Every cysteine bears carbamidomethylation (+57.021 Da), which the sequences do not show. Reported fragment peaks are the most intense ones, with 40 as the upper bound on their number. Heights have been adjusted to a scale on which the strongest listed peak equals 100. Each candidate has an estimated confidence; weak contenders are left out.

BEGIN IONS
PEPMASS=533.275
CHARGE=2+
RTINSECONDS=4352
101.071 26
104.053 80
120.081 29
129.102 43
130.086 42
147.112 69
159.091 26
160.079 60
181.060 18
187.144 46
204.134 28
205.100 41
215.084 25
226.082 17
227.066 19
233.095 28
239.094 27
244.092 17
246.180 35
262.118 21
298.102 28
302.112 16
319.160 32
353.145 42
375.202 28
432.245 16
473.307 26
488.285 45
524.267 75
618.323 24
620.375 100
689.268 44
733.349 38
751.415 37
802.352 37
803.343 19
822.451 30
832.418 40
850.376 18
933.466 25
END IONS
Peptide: QDAMFNLVK
Chance of being right: 99%
Other contenders: n/a
Monoisotopic mass: 1064.5325 Da
Fragment annotation: 101.071 a1+, 104.053 imm(M), 120.081 imm(F), 129.102 y1-H2O+, 130.086 y1-NH3+, 147.112 y1+, 226.082 b2-H2O+, 227.066 b2-NH3+, 244.092 b2+, 246.180 y2+, 262.118 int(FN), 298.102 b3-NH3+, 375.202 int(FNL), 473.307 y4+, 524.267 precursor-H2O++, 620.375 y5+, 689.268 b6-H2O+, 751.415 y6+, 802.352 b7-H2O+, 803.343 b7-NH3+, 822.451 y7+

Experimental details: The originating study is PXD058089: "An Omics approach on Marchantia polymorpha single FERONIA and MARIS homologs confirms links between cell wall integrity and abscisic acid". Organism of origin: Marchantia polymorpha. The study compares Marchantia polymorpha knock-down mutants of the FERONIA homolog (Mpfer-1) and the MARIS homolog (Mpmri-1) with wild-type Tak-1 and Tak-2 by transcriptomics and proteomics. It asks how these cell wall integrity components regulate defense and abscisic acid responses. Recorded for this sample: run type: fraction series; material: thallus with rhizoids; pooled conditions: Tak-1, Tak-2, Mpfer-1, Mpmri-1; extract: strong cation exchange fractionation; fraction: SCX fraction 6. Digestion was done with trypsin. Instrument used: Q Exactive Plus. Fragmentation used: HCD.